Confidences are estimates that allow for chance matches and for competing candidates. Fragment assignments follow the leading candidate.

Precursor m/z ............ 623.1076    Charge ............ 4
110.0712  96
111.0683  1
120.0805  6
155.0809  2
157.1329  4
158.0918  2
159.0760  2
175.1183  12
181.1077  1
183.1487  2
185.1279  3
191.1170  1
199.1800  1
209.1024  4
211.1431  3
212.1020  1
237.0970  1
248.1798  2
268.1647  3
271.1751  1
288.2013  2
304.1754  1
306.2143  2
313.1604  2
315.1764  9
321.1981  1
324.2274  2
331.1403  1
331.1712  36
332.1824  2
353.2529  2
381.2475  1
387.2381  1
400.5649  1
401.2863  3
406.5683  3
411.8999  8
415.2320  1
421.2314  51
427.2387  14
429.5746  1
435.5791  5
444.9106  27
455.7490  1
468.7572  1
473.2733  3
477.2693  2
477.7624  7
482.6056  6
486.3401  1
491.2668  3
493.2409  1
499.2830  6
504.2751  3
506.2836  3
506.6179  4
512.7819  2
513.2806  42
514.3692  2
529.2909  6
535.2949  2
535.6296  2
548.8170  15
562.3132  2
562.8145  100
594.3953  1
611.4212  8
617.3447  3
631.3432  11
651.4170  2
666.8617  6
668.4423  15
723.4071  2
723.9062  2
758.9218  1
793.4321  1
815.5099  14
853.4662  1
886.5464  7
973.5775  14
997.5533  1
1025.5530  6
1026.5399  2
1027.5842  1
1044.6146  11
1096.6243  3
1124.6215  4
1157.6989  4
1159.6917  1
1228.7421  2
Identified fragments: b9++ = 562.8145, imm H = 110.0712, b10+++ = 421.2314, b8++ = 513.2806, b11+++ = 444.9106, y6 = 668.4423, b6++ = 427.2387, y7 = 815.5099, y9 = 973.5775, y1 = 175.1183, b10++ = 631.3432, y10 = 1044.6146, y5 = 611.4212, b7++ = 477.7624, y8 = 886.5464, b12+++ = 482.6056, imm F = 120.0805, b8 = 1025.5530, b11++ = 666.8617, y11 = 1157.6989, b9 = 1124.6215, internal-HA = 209.1024, b13+++ 13C = 506.6179, internal-AL-CO = 157.1329, b13+++ = 506.2836, internal-GPL = 268.1647, internal-PL = 211.1431, a9 = 1096.6243, y3 = 401.2863, b8-H2O++ = 504.2751, internal-AL = 185.1279, internal-GP = 155.0809, y4 = 514.3692, internal-PL-CO = 183.1487, y2 = 288.2013, b14+++ 13C = 535.6296, y6-NH3 = 651.4170, y12 = 1228.7421, internal-PLL = 324.2274, b12++ = 723.4071, b12++ 13C = 723.9062, internal-AS = 159.0760, y5++ = 306.2143, b14+++ = 535.2949, y1-NH3 = 158.0918, internal-HA-CO = 181.1077, a8 = 997.5533, b7-H2O++ = 468.7572, y2-NH3 = 271.1751, b4++ = 321.1981, internal-GPLL = 381.2475, b6 = 853.4662, y10-NH3 = 1027.5842, internal-FGPL = 415.2320, b13++ = 758.9218, y5-NH3 = 594.3953, b14-H2O++ = 793.4321
Putative peptide: (tmt)-RAPSPDTAVHALASAFGPLLLR
Conf.: 0.99
PTMs: a TMT 6/10/11-plex tag on the N-terminus | Theoretical neutral mass: 2488.4117 Da | Precursor mass error: -4.2 ppm | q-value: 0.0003 | Organism: Mus musculus | Stretches of unproven order: R1-S4, P5-D6

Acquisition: Species sampled: Mus musculus. Recorded for this sample: material: CD4+ T cell blasts; extract: streptavidin affinity purification; mixed: p110δ-AviTag vs control pull-down, unstimulated vs TCR-stimulated. The peptides result from digestion with trypsin. The peptide ions were fragmented by HCD; the mass spectrometer was Q Exactive Plus.